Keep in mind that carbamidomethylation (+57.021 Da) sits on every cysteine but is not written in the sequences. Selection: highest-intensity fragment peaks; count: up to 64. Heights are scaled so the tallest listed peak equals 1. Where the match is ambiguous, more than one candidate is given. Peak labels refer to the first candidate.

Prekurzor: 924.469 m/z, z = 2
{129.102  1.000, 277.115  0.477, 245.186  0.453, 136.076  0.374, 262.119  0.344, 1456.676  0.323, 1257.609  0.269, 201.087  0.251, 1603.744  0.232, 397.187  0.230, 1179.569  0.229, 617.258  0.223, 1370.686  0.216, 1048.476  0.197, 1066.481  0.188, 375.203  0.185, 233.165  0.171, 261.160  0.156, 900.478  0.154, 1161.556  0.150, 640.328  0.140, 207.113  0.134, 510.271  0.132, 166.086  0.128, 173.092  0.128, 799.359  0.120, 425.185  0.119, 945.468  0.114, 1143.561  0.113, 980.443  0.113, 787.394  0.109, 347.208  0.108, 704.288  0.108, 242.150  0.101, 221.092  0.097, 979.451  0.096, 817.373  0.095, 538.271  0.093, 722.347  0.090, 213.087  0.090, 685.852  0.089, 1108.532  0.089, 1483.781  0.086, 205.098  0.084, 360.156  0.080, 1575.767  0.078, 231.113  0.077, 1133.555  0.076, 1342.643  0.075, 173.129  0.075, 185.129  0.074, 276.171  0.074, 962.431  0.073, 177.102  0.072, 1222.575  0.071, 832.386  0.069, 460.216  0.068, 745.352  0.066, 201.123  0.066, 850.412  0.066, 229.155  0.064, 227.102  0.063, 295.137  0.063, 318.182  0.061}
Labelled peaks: y2 245.19, b6 722.35, b8 850.41, b9 979.45, b10 1066.48, b11 1179.57, b12 1342.64, b14 1456.68, b15 1603.74, b9-NH3 962.43, b10-H2O 1048.48, b11-H2O 1161.56, a2 207.11, int. GGF 262.12, int. GFL 318.18, int. PDF 360.16, int. GGFL 375.20, int. YGGF 425.19, int. PDFGAE 617.26, Y immonium 136.08
Peptide call: SFKPDFGAESIYGGFLL [90%]
Elemental formula: C89H126N18O25
Calculated monoisotopic mass: 1846.9142 Da
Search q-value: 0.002
Neutral mass: 1846.923 Da

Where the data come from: The origin of the sample is Mus musculus. Sample details: strain: NOD; material: pancreatic islets. Enzyme used for proteolysis: trypsin. Acquisition was done on timsTOF. Note that fragments of known charge are reported as if singly charged.